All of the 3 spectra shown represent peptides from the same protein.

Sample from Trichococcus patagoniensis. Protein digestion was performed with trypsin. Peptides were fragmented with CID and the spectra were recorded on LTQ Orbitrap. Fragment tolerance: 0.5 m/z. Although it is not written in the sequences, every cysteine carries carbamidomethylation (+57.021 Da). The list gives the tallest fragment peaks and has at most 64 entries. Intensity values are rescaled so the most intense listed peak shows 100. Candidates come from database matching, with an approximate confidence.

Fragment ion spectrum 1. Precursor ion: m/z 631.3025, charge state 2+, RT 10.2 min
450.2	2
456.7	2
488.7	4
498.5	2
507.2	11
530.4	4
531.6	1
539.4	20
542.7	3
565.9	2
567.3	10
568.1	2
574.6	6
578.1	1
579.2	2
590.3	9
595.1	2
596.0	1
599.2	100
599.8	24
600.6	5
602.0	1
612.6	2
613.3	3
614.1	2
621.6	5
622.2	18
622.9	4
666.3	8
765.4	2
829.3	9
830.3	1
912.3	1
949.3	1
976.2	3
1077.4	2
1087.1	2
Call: LATM(ox)YSEM(ox)KR, probability 0.99
Annotation:
450.2	2 [y3]
456.7	2 [?]
488.7	4 [y7^2]
498.5	2 [?]
507.2	11 [?]
530.4	4 [?]
531.6	1 [?]
539.4	20 [y8^2]
542.7	3 [?]
565.9	2 [?]
567.3	10 [?]
568.1	2 [?]
574.6	6 [y9^2]
578.1	1 [?]
579.2	2 [y4]
590.3	9 [?]
595.1	2 [?]
596.0	1 [?]
599.2	100 [?]
599.8	24 [?]
600.6	5 [?]
602.0	1 [?]
612.6	2 [?]
613.3	3 [?]
614.1	2 [?]
621.6	5 [?]
622.2	18 [precursor-H2O^2]
622.9	4 [?]
666.3	8 [y5]
765.4	2 [?]
829.3	9 [y6]
830.3	1 [y6 isotope]
912.3	1 [?]
949.3	1 [?]
976.2	3 [y7]
1077.4	2 [y8]
1087.1	2 [?]

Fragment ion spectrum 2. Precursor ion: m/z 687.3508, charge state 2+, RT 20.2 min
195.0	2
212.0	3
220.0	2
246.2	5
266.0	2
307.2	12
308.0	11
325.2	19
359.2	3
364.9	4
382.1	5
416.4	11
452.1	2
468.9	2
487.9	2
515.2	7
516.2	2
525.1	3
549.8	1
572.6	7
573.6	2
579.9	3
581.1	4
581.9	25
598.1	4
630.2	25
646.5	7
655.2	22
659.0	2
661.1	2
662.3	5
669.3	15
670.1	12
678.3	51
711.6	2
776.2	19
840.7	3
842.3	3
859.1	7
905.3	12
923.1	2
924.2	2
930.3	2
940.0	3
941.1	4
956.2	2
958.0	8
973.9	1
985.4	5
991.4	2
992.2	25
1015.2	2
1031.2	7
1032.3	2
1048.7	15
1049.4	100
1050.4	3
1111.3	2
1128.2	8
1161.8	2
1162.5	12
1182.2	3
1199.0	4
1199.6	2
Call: NPIGSENM(ox)VGLAR, probability 0.99
Annotation:
195.0	2 [b2-NH3]
212.0	3 [b2]
220.0	2 [?]
246.2	5 [?]
266.0	2 [?]
307.2	12 [b3-H2O]
308.0	11 [?]
325.2	19 [b3]
359.2	3 [y3]
364.9	4 [?]
382.1	5 [b4]
416.4	11 [y4]
452.1	2 [b5-NH3]
468.9	2 [b5]
487.9	2 [?]
515.2	7 [y5]
516.2	2 [y5 isotope]
525.1	3 [y10^2]
549.8	1 [?]
572.6	7 [?]
573.6	2 [?]
579.9	3 [?]
581.1	4 [b6-NH3]
581.9	25 [y11^2]
598.1	4 [b6]
630.2	25 [y12^2]
646.5	7 [?]
655.2	22 [?]
659.0	2 [?]
661.1	2 [?]
662.3	5 [y6]
669.3	15 [?]
670.1	12 [?]
678.3	51 [precursor-H2O^2]
711.6	2 [?]
776.2	19 [y7]
840.7	3 [?]
842.3	3 [b8-NH3]
859.1	7 [b8]
905.3	12 [y8]
923.1	2 [?]
924.2	2 [?]
930.3	2 [?]
940.0	3 [?]
941.1	4 [?]
956.2	2 [?]
958.0	8 [?]
973.9	1 [?]
985.4	5 [?]
991.4	2 [?]
992.2	25 [y9]
1015.2	2 [b10]
1031.2	7 [?]
1032.3	2 [?]
1048.7	15 [?]
1049.4	100 [y10]
1050.4	3 [y10 isotope]
1111.3	2 [b11-NH3]
1128.2	8 [b11]
1161.8	2 [?]
1162.5	12 [y11]
1182.2	3 [?]
1199.0	4 [?]
1199.6	2 [b12]

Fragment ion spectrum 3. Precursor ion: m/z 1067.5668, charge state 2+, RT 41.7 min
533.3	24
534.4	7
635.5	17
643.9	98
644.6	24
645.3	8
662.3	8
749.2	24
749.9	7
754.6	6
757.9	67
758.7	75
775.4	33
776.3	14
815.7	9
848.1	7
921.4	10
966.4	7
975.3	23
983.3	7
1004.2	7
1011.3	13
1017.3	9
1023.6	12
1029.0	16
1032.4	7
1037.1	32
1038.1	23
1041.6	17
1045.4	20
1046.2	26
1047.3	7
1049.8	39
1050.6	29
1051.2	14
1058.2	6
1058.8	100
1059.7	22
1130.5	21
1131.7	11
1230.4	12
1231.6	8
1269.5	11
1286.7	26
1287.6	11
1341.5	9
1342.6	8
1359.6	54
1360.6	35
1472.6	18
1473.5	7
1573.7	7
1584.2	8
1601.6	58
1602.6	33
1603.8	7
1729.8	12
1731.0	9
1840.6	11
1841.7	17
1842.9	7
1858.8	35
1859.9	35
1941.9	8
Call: ANATFDIDRILEIEKETR, probability 0.99
Annotation:
533.3	24 [y4]
534.4	7 [y4 isotope]
635.5	17 [?]
643.9	98 [y10^2]
644.6	24 [?]
645.3	8 [y5-NH3]
662.3	8 [y5]
749.2	24 [?]
749.9	7 [?]
754.6	6 [?]
757.9	67 [y12^2]
758.7	75 [?]
775.4	33 [y6]
776.3	14 [y6 isotope]
815.7	9 [y13^2]
848.1	7 [b8]
921.4	10 [?]
966.4	7 [?]
975.3	23 [y16^2]
983.3	7 [?]
1004.2	7 [b9]
1011.3	13 [?]
1017.3	9 [y8]
1023.6	12 [?]
1029.0	16 [?]
1032.4	7 [y17^2]
1037.1	32 [?]
1038.1	23 [?]
1041.6	17 [?]
1045.4	20 [?]
1046.2	26 [?]
1047.3	7 [?]
1049.8	39 [?]
1050.6	29 [?]
1051.2	14 [?]
1058.2	6 [?]
1058.8	100 [precursor-H2O^2]
1059.7	22 [?]
1130.5	21 [y9]
1131.7	11 [y9 isotope]
1230.4	12 [b11]
1231.6	8 [b11 isotope]
1269.5	11 [?]
1286.7	26 [y10]
1287.6	11 [y10 isotope]
1341.5	9 [b12-H2O]
1342.6	8 [?]
1359.6	54 [b12]
1360.6	35 [b12 isotope]
1472.6	18 [b13]
1473.5	7 [b13 isotope]
1573.7	7 [a14]
1584.2	8 [?]
1601.6	58 [b14]
1602.6	33 [b14 isotope]
1603.8	7 [?]
1729.8	12 [b15]
1731.0	9 [?]
1840.6	11 [?]
1841.7	17 [b16-NH3]
1842.9	7 [b16-NH3 isotope]
1858.8	35 [b16]
1859.9	35 [b16 isotope]
1941.9	8 [b17-H2O]

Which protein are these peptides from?
Adenylosuccinate lyase (C8U37_11340, A0A2T5IIG7).

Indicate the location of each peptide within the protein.
ANATFDIDRILEIEKETR (50-67), LATMYSEMKR (154-163), NPIGSENMVGLAR (270-282).

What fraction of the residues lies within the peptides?
Of 432 residues, they cover 41 (9%).